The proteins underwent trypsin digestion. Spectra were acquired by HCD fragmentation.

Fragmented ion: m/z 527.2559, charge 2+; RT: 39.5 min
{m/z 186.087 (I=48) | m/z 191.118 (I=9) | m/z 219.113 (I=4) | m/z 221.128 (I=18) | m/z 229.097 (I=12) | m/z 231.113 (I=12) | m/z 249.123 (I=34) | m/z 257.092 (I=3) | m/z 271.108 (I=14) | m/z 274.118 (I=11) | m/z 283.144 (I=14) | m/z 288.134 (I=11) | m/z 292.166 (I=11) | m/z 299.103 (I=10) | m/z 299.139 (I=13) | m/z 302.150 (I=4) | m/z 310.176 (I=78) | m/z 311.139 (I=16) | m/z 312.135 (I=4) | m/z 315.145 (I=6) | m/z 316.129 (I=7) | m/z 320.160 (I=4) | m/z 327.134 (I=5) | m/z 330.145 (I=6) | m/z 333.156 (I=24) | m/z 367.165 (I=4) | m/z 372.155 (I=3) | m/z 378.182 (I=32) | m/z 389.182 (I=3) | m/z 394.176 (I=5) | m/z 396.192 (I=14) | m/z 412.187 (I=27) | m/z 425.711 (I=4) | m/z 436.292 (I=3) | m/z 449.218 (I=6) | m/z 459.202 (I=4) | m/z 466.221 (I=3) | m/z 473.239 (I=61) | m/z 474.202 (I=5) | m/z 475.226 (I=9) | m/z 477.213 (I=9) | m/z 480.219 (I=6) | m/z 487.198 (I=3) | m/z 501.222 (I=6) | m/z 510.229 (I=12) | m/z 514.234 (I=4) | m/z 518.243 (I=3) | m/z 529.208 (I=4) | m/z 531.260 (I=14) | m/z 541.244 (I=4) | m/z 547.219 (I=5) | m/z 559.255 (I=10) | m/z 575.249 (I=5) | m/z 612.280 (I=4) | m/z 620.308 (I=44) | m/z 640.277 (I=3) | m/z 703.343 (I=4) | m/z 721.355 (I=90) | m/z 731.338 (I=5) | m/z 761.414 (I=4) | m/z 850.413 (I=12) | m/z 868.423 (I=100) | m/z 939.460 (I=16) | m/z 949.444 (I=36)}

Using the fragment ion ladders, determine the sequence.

Precursor m/z 527.2559, charge 2+, neutral mass 1052.497 Da.

y series | from C-terminus | start H2O + H+ (19.018):
y2 310.176: +291.158 = a gap (could be K + Y, in either order)
y3 473.239: +163.063 = Y
y4 620.308: +147.069 = F
y5 721.355: +101.047 = T
y6 868.423: +147.068 = F
y7 939.460: +71.037 = A
Intact peptide (MH+) less the final y ion: 114.04 = N

b series, reading in from the N-terminus, initial value a proton (1.007):
b2 186.087: +185.080 = a gap (could be A + N, or G + Q, in either order)
b3 333.156: +147.069 = F

Combined: NAFTFY{291.158}. These steps give only the mass of each gap.

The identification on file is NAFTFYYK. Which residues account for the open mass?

YK accounts for the 291.158 gap (calc. 291.158).
Peptide mass: 1052.497 Da (calculated).

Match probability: 0.99
Peaks accounted for: b2 186.087, int(AF-CO) 191.118, int(AF) 219.113, int(FT-CO) 221.128, int(FT-H2O) 231.113, int(FT) 249.123, int(FY-CO) 283.144, y2-H2O 292.166, int(YY-CO) 299.139, int(AFT-H2O) 302.150, y2 310.176, int(FY) 311.139, b3-H2O 315.145, b3-NH3 316.129, int(AFT) 320.160, int(YY) 327.134, b3 333.156, int(FTF-H2O) 378.182, int(TFY-H2O) 394.176, int(FTF) 396.192, int(TFY) 412.187, y6-H2O++ 425.711, y3 473.239, int(FYY) 474.202, int(FTFY) 559.255, int(TFYY) 575.249, y4 620.308, y5-H2O 703.343, y5 721.355, y6-H2O 850.413, y6 868.423, y7 939.460